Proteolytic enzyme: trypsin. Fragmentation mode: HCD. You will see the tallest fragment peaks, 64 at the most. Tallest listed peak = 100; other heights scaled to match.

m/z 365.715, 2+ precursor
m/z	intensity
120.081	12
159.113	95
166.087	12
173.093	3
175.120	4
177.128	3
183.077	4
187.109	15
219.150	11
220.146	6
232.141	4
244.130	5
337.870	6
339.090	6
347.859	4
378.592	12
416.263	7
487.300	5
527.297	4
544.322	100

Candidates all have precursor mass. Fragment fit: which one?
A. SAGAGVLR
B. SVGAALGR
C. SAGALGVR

(B)
Tally of matched b and y ions: 1 for A, 7 for B and 1 for C.

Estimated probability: 98%
Assignments:
* 544.322 = y6
* 159.113 = a2
* 187.109 = b2
* 416.263 = y4
* 487.300 = y5
* 244.130 = b3
* 175.120 = y1
* 527.297 = y6-NH3
* 232.141 = y2